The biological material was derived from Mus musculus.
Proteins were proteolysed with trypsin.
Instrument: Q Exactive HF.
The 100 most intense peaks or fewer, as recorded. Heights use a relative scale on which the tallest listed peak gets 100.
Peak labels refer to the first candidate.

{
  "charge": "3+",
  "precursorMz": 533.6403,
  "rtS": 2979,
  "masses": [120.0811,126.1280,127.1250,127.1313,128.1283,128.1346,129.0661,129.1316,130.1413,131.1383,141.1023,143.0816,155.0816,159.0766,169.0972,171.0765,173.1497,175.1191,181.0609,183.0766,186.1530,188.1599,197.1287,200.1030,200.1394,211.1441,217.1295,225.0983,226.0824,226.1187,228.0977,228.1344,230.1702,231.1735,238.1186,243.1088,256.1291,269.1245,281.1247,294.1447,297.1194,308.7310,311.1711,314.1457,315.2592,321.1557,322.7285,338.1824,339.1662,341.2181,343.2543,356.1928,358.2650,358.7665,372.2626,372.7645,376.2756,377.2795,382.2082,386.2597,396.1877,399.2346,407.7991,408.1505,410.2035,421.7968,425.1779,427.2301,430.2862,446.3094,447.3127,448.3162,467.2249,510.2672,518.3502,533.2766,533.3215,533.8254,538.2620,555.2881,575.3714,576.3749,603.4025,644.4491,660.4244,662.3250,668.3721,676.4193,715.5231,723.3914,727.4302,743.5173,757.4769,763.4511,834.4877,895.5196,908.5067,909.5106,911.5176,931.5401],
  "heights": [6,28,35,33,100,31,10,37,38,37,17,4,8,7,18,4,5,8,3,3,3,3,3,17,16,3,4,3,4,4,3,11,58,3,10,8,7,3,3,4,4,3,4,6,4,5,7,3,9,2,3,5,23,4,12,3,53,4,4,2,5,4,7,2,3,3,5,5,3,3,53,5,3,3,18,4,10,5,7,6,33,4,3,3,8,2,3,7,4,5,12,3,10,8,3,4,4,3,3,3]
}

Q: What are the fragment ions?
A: 376.2756 y1 +K[+229.1629] | 447.3127 y2 +A | 518.3502 y3 +A | 575.3714 y4 +G | 676.4193 y5 +T | 763.4511 y6 +S | 834.4877 y7 +A | 931.5401 y8 +P | 200.1030 b3 +GAA | 555.2881 b6 +QNI | 668.3721 b7 +I | 358.2650 y1-H2O | 430.2862 y2-NH3 | 425.1779 b5-NH3 | 538.2620 b6-NH3 | 238.1186 int. PAS-H2O | 256.1291 int. PAS | 314.1457 int. AQN | 341.2181 int. NII | 356.1928 int. QNI | 427.2301 int. AQNI | 230.1702 cleaved tag | 126.1280 reporter ion | 127.1250 reporter ion | 127.1313 reporter ion | 128.1283 reporter ion | 128.1346 reporter ion | 129.1316 reporter ion | 130.1413 reporter ion | 131.1383 reporter ion | 231.1735 cleaved tag isotope | 377.2795 y1 isotope | 448.3162 y2 isotope | 576.3749 y4 isotope

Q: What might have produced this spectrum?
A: GAAQNIIPASTGAAK[+229.1629]
How sure: very high, 99%
Not ruled out: none close

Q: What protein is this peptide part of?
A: Glyceraldehyde-3-phosphate dehydrogenase (Gapdh, P16858), residues 199 to 213 (not unique: other genes encoding it, 5).

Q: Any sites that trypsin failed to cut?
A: No missed sites.

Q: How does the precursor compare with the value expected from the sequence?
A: The theoretical value, m/z 533.6403, yields a relative error of 0.0 ppm.

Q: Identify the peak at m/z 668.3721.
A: m/z 668.3721 represents b7, namely the first 7 residues (GAAQNII), charge 1+.